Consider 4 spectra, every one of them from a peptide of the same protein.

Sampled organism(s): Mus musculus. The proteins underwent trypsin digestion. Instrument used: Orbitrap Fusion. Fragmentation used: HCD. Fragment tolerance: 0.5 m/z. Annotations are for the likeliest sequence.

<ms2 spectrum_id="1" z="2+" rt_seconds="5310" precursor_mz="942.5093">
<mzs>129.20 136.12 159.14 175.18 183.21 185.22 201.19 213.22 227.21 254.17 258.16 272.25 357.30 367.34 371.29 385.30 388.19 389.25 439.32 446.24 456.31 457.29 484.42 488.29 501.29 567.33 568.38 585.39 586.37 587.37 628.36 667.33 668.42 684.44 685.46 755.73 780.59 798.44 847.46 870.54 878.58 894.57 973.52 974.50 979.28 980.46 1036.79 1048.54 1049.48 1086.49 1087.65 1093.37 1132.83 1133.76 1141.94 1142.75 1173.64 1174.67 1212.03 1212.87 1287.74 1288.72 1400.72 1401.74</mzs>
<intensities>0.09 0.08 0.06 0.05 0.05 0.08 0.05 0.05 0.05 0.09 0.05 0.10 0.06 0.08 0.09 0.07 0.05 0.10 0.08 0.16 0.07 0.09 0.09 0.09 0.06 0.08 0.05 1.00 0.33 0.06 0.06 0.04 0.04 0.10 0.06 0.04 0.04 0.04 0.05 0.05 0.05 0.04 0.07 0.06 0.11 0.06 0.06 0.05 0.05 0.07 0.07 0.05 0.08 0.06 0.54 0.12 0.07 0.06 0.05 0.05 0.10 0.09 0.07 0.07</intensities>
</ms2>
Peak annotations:
488.29 y4+
585.39 y5+ +P
684.44 y6+ +V
870.54 y8+ +SV
973.52 y9+ +C
1173.64 y11+ +SL
1287.74 y12+ +N
1400.72 y13+ +L
272.25 b3+ +LGT
385.30 b4+ +L
484.42 b5+ +V
129.20 y1-H2O+
258.16 y2-H2O+
567.33 y5-H2O+
667.33 y6-NH3+
254.17 b3-H2O+
367.34 b4-H2O+
780.59 b8-H2O+
894.57 b9-NH3+
357.30 a4+
456.31 a5+
586.37 y5+ isotope
685.46 y6+ isotope
974.50 y9+ isotope
1174.67 y11+ isotope
1288.72 y12+ isotope
1401.74 y13+ isotope
Assignment: LGTLVLNSLCSVVPPDEK
Reliability: very strong, 99%

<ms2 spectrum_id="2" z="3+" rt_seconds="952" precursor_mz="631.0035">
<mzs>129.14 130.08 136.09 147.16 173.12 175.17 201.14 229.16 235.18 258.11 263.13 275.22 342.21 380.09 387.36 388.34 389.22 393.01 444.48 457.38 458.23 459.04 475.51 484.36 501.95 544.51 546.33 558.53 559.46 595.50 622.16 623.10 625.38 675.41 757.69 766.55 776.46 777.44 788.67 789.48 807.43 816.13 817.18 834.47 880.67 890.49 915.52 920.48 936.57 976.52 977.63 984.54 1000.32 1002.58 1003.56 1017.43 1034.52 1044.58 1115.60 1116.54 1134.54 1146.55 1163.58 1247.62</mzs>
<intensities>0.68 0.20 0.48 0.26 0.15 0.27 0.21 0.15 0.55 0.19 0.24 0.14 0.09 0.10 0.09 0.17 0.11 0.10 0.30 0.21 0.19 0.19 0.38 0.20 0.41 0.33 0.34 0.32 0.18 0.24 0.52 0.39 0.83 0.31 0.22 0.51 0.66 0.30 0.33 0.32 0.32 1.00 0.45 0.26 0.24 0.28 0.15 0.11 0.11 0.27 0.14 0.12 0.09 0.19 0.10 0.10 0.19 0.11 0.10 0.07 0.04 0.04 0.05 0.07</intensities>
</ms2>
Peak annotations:
147.16 y1+ +K
275.22 y2+ +Q
388.34 y3+ +L
475.51 y4+ +S
546.33 y5+ +A
675.41 y6+ +E
776.46 y7+ +T
976.52 y9+ +SL
880.67 y15++
915.52 b7+
1002.58 b8+ +S
1115.60 b9+ +L
558.53 b9++
129.14 y1-H2O+
258.11 y2-NH3+
457.38 y4-H2O+
984.54 b8-H2O+
501.95 b8++ or y13+++
625.38 parent-H2O+++
777.44 y7+ isotope
977.63 y9+ isotope
1003.56 b8+ isotope
1116.54 b9+ isotope
Assignment: MKERQELSLTEASLQK
Reliability: very strong, 99%

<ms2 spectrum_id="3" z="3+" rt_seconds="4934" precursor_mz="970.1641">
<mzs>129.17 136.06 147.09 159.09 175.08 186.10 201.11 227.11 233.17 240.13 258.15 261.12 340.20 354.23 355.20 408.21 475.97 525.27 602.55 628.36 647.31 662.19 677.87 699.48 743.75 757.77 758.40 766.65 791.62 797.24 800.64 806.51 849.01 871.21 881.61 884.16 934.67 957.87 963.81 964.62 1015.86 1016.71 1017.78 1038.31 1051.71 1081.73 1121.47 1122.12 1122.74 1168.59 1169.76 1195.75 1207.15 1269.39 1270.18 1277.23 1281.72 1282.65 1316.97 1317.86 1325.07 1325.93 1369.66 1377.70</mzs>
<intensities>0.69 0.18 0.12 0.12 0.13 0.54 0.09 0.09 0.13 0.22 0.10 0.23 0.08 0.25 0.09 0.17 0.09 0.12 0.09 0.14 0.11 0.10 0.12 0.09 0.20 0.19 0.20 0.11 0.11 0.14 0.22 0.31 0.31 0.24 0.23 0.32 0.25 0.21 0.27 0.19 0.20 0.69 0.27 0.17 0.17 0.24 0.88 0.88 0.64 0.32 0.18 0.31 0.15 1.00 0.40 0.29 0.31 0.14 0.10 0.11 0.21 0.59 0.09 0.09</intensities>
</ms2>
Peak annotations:
147.09 y1+ +K
525.27 y4+ +NTY
806.51 y7+ +PLA
934.67 y9+ +GA
1081.73 y10+ +F
1168.59 y11+ +S
1281.72 y12+ +L
766.65 y14++ +HI
1269.39 y22++
1377.70 b12+
871.21 b15++ +HIL
1016.71 b18++ +SFG
129.17 y1-H2O+
354.23 b4-H2O+
159.09 a2+
136.06 Imm-Y
355.20 b4-H2O+ isotope
1169.76 y11+ isotope
1282.65 y12+ isotope
Assignment: GEGKPLEVFQYEHILSFGAPLANTYK
Reliability: very strong, 99%

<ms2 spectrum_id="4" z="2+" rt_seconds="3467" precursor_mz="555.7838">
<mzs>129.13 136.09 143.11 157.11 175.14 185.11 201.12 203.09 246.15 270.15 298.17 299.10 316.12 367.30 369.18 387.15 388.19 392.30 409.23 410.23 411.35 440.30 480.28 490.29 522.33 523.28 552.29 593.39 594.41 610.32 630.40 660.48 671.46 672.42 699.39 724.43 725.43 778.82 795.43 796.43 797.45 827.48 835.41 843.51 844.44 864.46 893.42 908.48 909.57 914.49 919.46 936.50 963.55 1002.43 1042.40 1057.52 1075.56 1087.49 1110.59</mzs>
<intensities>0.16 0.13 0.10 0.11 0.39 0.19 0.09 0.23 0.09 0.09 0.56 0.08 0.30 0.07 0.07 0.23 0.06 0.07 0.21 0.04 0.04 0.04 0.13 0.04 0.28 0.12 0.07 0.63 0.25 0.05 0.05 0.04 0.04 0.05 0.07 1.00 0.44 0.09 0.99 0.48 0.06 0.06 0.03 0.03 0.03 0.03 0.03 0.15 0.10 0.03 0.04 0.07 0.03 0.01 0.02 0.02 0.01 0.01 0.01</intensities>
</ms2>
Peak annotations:
175.14 y1+ +R
246.15 y2+ +A
409.23 y3+ +Y
522.33 y4+ +L
593.39 y5+ +A
724.43 y6+ +M
795.43 y7+ +A
908.48 y8+ +L
203.09 b2+ +DS
316.12 b3+ +L
387.15 b4+ +A
936.50 b9+
157.11 y1-H2O+
392.30 y3-NH3+
185.11 b2-H2O+
298.17 b3-H2O+
369.18 b4-H2O+
919.46 b9-NH3+
490.29 a5+
136.09 Imm-Y
388.19 b4+ isotope
410.23 y3+ isotope
523.28 y4+ isotope
594.41 y5+ isotope
725.43 y6+ isotope
796.43 y7+ isotope
909.57 y8+ isotope
Assignment: DSLAMALYAR
Reliability: very strong, 99%

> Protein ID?
Unconventional myosin-X (Myo10, F8VQB6).